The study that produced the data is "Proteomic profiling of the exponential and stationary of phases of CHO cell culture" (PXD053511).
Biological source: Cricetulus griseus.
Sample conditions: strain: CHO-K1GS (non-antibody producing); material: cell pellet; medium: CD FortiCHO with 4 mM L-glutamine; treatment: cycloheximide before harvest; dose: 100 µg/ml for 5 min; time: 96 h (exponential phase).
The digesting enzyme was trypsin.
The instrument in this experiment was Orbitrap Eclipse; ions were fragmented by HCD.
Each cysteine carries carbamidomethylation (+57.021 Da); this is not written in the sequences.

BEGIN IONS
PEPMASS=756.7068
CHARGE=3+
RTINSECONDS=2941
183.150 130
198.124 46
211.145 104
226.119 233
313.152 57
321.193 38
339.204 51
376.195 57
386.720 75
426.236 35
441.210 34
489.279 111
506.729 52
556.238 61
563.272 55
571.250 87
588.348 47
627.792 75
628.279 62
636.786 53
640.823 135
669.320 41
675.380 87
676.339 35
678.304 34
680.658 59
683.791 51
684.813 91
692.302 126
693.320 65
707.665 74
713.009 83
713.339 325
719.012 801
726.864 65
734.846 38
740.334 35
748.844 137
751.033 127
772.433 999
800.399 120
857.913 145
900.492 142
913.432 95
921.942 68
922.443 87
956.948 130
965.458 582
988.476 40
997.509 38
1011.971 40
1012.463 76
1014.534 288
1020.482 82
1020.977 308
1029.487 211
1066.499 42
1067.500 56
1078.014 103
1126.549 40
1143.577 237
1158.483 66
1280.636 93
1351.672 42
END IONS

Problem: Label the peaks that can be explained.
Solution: 376.195 [y3 +NSR] | 489.279 [y4 +L] | 588.348 [y5 +V] | 675.380 [y6 +S] | 772.433 [y7 +P] | 386.720 [y7 2+] | 900.492 [y8 +Q] | 1014.534 [y9 +N] | 1143.577 [y10 +E] | 1280.636 [y11 +H] | 640.823 [y11 2+] | 1351.672 [y12 +A] | 676.339 [y12 2+] | 726.864 [y13 2+ +T] | 800.399 [y14 2+ +F] | 857.913 [y15 2+ +D] | 921.942 [y16 2+ +Q] | 965.458 [y17 2+ +S] | 1029.487 [y18 2+ +Q] | 1078.014 [y19 2+ +P] | 719.012 [y19 3+] | 211.145 [b2 +LP] | 339.204 [b3 +Q] | 426.236 [b4 +S] | 669.320 [b6 +QD] | 988.476 [b9 +FTA] | 563.272 [b10 2+ +H] | 627.792 [b11 2+ +E] | 684.813 [b12 2+ +N] | 748.844 [b13 2+ +Q] | 997.509 [y9-NH3] | 1126.549 [y10-NH3] | 913.432 [y16-NH3 2+] | 956.948 [y17-NH3 2+] | 1020.482 [y18-H2O 2+] | 1020.977 [y18-NH3 2+] | 321.193 [b3-H2O] | 740.334 [b13-NH3 2+] | 183.150 [a2] | 751.033 [precursor-NH3 3+] | 198.124 [int(PQ-CO)] | 226.119 [int(PQ)] | 313.152 [int(PQS)] | 441.210 [int(PQSQ)] | 556.238 [int(PQSQD)] | 922.443 [y16 2+ isotope]

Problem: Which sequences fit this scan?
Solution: LPQSQDFTAHENQPSVLNSR
ID confidence: near certain, 99%